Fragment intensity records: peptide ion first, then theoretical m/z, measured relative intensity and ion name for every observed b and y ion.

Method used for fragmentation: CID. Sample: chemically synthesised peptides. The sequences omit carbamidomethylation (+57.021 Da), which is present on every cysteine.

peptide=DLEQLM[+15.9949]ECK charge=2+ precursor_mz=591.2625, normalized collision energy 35
(229.118 24) <b2>
(292.114 1) <y4^2>
(307.143 18) <y2>
(348.656 2) <y5^2>
(358.161 21) <b3>
(412.686 5) <y6^2>
(436.186 43) <y3>
(477.207 45) <y7^2>
(486.219 18) <b4>
(533.749 9) <y8^2>
(583.221 100) <y4>
(599.304 14) <b5>
(696.305 53) <y5>
(746.339 32) <b6>
(824.364 72) <y6>
(875.382 14) <b7>
(953.407 49) <y7>
(1035.412 21) <b8>

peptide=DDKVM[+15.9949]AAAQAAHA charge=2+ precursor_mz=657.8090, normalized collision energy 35
(227.114 18) <y2>
(231.061 1) <b2>
(284.646 1) <y6^2>
(298.151 8) <y3>
(359.156 11) <b3>
(369.188 15) <y4>
(374.171 1) <b7^2>
(429.200 1) <y9^2>
(458.225 46) <b4>
(473.719 2) <b9^2>
(497.247 13) <y5>
(509.237 3) <b10^2>
(542.782 51) <y11^2>
(544.756 2) <b11^2>
(568.284 42) <y6>
(600.296 100) <y12^2>
(605.260 18) <b5>
(613.285 86) <b12^2>
(639.321 43) <y7>
(676.297 12) <b6>
(710.358 33) <y8>
(747.334 18) <b7>
(818.371 13) <b8>
(857.393 80) <y9>
(946.430 11) <b9>
(956.462 38) <y10>
(1017.467 8) <b10>
(1084.557 2) <y11>
(1088.504 43) <b11>
(1225.563 1) <b12>

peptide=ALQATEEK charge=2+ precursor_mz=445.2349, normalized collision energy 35
(147.113 6) <y1>
(185.128 38) <b2>
(276.155 10) <y2>
(289.145 3) <y5^2>
(313.187 23) <b3>
(353.174 66) <y6^2>
(384.224 13) <b4>
(405.198 11) <y3>
(409.716 22) <y7^2>
(485.272 4) <b5>
(506.246 25) <y4>
(577.283 71) <y5>
(614.314 2) <b6>
(705.341 100) <y6>
(743.357 9) <b7>
(818.425 1) <y7>

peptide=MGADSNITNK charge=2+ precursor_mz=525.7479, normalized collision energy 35
(189.069 7) <b2>
(260.106 11) <b3>
(261.156 29) <y2>
(295.169 1) <y5^2>
(338.685 1) <y6^2>
(362.203 23) <y3>
(375.133 19) <b4>
(431.717 4) <y8^2>
(460.228 5) <y9^2>
(462.165 4) <b5>
(475.287 10) <y4>
(576.208 2) <b6>
(589.330 10) <y5>
(676.362 30) <y6>
(689.292 8) <b7>
(790.340 100) <b8>
(791.389 53) <y7>
(862.427 18) <y8>
(904.383 7) <b9>
(919.448 40) <y9>

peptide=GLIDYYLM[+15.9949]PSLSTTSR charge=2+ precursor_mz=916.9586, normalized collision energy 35
(262.151 1) <y2>
(284.197 1) <b3>
(363.199 1) <y3>
(399.224 1) <b4>
(464.246 2) <y4>
(498.245 1) <y9^2>
(551.278 8) <y5>
(562.287 3) <b5>
(636.319 1) <y11^2>
(664.362 3) <y6>
(717.850 3) <y12^2>
(725.350 8) <b6>
(751.394 2) <y7>
(775.364 1) <y13^2>
(831.906 2) <y14^2>
(838.435 11) <b7>
(848.447 100) <y8>
(888.448 5) <y15^2>
(985.470 42) <b8>
(995.483 25) <y9>
(1082.523 1) <b9>
(1108.567 19) <y10>
(1169.555 1) <b10>
(1271.630 13) <y11>
(1282.639 5) <b11>
(1369.671 2) <b12>
(1434.693 3) <y12>
(1470.719 1) <b13>
(1549.720 2) <y13>
(1571.766 1) <b14>
(1658.798 1) <b15>
(1662.804 1) <y14>

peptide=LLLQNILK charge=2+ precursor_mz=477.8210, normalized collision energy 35
(147.113 2) <y1>
(227.175 27) <b2>
(244.166 1) <y4^2>
(260.197 4) <y2>
(308.195 1) <y5^2>
(340.259 4) <b3>
(364.737 9) <y6^2>
(373.281 1) <y3>
(421.279 3) <y7^2>
(468.318 3) <b4>
(487.324 6) <y4>
(582.361 1) <b5>
(615.382 17) <y5>
(695.445 3) <b6>
(728.466 100) <y6>
(808.529 6) <b7>
(841.551 5) <y7>